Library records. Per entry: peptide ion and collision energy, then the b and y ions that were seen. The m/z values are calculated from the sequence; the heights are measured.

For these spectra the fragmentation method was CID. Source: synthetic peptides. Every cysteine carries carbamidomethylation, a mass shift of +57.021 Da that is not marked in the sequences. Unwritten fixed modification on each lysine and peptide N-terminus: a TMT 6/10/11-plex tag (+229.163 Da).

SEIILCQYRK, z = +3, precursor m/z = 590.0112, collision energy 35
	188.64	0.03 y1^2
	317.20	0.09 b1
	376.28	0.41 y1
	412.25	0.09 y4^2
	446.24	0.34 b2
	492.27	0.06 y5^2
	532.38	0.06 y2
	548.81	0.12 y6^2
	559.33	1.00 b3
	605.35	0.16 y7^2
	661.89	0.56 y8^2
	672.41	0.75 b4
	695.44	0.03 y3
	696.88	0.16 b9^2
	726.42	0.31 y9^2
	785.50	0.44 b5
	823.50	0.03 y4
	945.53	0.09 b6
	983.53	0.06 y5
	1073.59	0.06 b7
	1096.61	0.06 y6

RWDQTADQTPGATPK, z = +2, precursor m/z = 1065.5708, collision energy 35
	376.28	0.07 y1
	386.27	0.03 b1
	473.33	0.44 y2
	572.35	0.02 b2
	574.38	0.07 y3
	615.81	0.04 b8^2
	645.41	0.03 y4
	666.33	0.01 b9^2
	687.38	0.52 b3
	702.43	0.03 y5
	743.37	0.01 b11^2
	799.49	0.44 y6
	815.44	0.05 b4
	829.41	0.03 b13^2
	872.94	0.04 y14^2
	877.94	0.02 b14^2
	900.54	0.05 y7
	916.48	0.01 b5
	987.52	0.13 b6
	1028.59	0.41 y8
	1102.55	1.00 b7
	1143.62	0.04 y9
	1214.66	0.03 y10
	1230.61	0.06 b8
	1315.71	0.04 y11
	1331.65	0.16 b9
	1428.71	0.01 b10
	1443.76	0.19 y12
	1485.73	0.03 b11
	1556.77	0.11 b12
	1558.79	0.02 y13
	1657.81	0.18 b13
	1744.87	0.03 y14
	1754.87	0.01 b14

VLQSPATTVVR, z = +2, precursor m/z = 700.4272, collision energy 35
	274.19	0.01 y2
	288.18	0.02 y5^2
	329.24	0.54 b1
	373.26	0.06 y3
	415.74	0.02 y8^2
	442.32	0.35 b2
	474.30	0.07 y4
	536.31	0.02 y10^2
	570.38	0.49 b3
	575.35	0.03 y5
	646.39	0.03 y6
	657.41	0.45 b4
	743.44	0.45 y7
	754.47	0.01 b5
	825.50	0.07 b6
	830.47	0.57 y8
	926.55	0.10 b7
	958.53	0.53 y9
	1027.60	0.08 b8
	1071.62	1.00 y10
	1126.67	0.13 b9
	1225.74	0.26 b10

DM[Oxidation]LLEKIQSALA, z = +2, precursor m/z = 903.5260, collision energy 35
	345.20	0.06 b1
	602.35	0.06 y6
	605.32	0.03 b3
	659.40	0.09 b7^2
	718.40	0.03 b4
	723.43	0.17 b8^2
	766.94	0.26 b9^2
	802.46	0.43 b10^2
	847.44	0.09 b5
	859.00	1.00 b11^2
	959.61	0.11 y7
	1088.65	0.09 y8
	1201.74	0.06 y9
	1317.79	0.03 b7
	1461.85	0.03 y11

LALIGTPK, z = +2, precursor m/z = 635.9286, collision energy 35
	316.20	0.01 y4^2
	343.25	0.23 b1
	376.28	0.08 y1
	414.29	0.40 b2
	473.33	0.92 y2
	527.38	1.00 b3
	574.38	0.10 y3
	631.40	0.13 y4
	640.46	0.10 b4
	697.48	0.15 b5
	744.48	0.41 y5
	798.53	0.35 b6
	857.57	0.21 y6
	928.60	0.31 y7

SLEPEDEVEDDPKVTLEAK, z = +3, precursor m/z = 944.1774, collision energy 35
	447.31	0.02 y2
	559.33	0.06 b3
	576.36	0.02 y3
	672.44	1.00 y8^2
	689.44	0.01 y4
	729.95	0.10 y9^2
	785.42	0.01 b5
	787.46	0.02 y10^2
	790.49	0.04 y5
	889.56	0.03 y6
	900.45	0.06 b6
	901.52	0.02 y12^2
	966.04	0.05 y13^2
	1021.02	0.03 b14^2
	1023.55	0.02 y14^2
	1128.09	0.01 b16^2
	1128.56	0.03 b8
	1136.60	0.09 y16^2
	1192.61	0.03 b17^2
	1201.12	0.01 y17^2
	1257.60	0.01 b9
	1343.87	0.01 y8
	1372.63	0.07 b10
	1487.66	0.31 b11

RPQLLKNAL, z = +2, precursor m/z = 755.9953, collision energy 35
	386.27	0.32 b1
	563.36	0.02 y8^2
	597.91	0.30 b6^2
	611.38	0.05 b3
	654.93	0.39 b7^2
	674.44	0.14 y4
	690.45	0.34 b8^2
	724.47	0.09 b4
	787.52	0.09 y5
	837.55	0.09 b5
	900.61	0.08 y6
	1028.67	0.01 y7
	1125.72	1.00 y8
	1194.81	0.01 b6